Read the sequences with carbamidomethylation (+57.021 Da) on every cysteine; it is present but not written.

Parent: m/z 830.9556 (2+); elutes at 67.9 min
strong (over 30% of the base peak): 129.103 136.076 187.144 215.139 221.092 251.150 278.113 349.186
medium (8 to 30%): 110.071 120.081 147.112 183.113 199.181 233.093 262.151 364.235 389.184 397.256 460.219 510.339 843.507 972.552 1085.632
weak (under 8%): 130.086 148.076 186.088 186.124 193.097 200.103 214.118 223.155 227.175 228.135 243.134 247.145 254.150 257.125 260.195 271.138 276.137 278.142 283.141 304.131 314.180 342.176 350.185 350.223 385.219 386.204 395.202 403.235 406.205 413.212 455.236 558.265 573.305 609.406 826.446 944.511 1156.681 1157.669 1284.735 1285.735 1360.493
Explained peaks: b3 = 278.113, b2 = 221.092, imm(Y) = 136.076, y1-H2O = 129.103, y3 = 397.256, y4 = 510.339, imm(H) = 110.071, y8 = 972.552, y7 = 843.507, y9 = 1085.632, int(LHL) = 364.235, y1 = 147.112, b7-H2O = 558.265, int(GGV) = 214.118, y10 = 1156.681, y2 = 260.195, a2 = 193.097, int(VGA) = 228.135, y12 isotope = 1285.735, int(GAA) = 200.103, y5 = 609.406, y1-NH3 = 130.086, y12 = 1284.735, int(GGVG) = 271.138
ID: YGGVGAAIEYAVLHLK
How sure: very strong
Also possible: none close
Mods: none
Precursor error: -1.1 ppm
Matched intensity: 49%
Bonds covered: 12 of 15
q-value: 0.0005
Precursor neutral mass: 1659.897 Da
Order taken from the database: Y1-G2, G5-A6, Y10-A11

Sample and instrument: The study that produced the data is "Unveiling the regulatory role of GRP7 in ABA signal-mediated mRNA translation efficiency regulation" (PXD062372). The sample analysed here came from Arabidopsis thaliana. Recorded for this sample: material: seedlings, 3 days old; strain: Col-0; genotype: pACTIN2::FLAG-eL18y transgenic; extract: anti-FLAG immunoprecipitate; method: in-gel digest, nanoLC-MS/MS Q Exactive. The digesting enzyme was trypsin. Fragmentation was done with HCD.